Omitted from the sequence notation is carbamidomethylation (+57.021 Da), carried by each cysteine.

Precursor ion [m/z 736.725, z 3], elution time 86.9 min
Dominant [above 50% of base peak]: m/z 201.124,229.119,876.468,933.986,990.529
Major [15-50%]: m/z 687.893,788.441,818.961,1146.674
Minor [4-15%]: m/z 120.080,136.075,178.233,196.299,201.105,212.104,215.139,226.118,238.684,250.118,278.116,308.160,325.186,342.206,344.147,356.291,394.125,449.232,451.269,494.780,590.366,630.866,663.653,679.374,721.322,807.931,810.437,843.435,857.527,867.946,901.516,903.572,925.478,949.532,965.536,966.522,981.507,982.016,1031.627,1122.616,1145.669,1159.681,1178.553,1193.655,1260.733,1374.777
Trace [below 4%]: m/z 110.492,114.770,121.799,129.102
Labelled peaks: y5 (590.366) | y8 +SLL (903.572) | y10 +GA (1031.627) | y11 +Q (1159.681) | y12 +T (1260.733) | y12++ (630.866) | y13 +N (1374.777) | y13++ (687.893) | y15++ +YV (818.961) | y16++ +D (876.468) | y17++ +D (933.986) | y18++ +L (990.529) | b2 +DL (229.119) | b3 +L (342.206) | y1-H2O (129.102) | y13-NH3++ (679.374) | y15-NH3++ (810.437) | y17-NH3++ (925.478) | y18-NH3++ (982.016) | a2 (201.124) | internal LDD (344.147) | internal DDY (394.125) | immonium Y (136.075)
Ranked matches:
* DLLDDYVNTQGASLLSLSRK [almost certain]
Chemical formula: C95H158N26O34; Monoisotopic mass: 2207.1434 Da; Matched intensity: 64%; Bonds covered: 10 of 19; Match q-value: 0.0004; Observed mass: 2207.153 Da; Specificity: one end was not made by the enzyme; Order not fixed by the main ion series: D1-L2, Y6-V7, G11-A12, S13-L15, S16-K20

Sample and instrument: Protease for the digest: trypsin. Mass spectrometer: Orbitrap Fusion Lumos. Fragmentation method: HCD.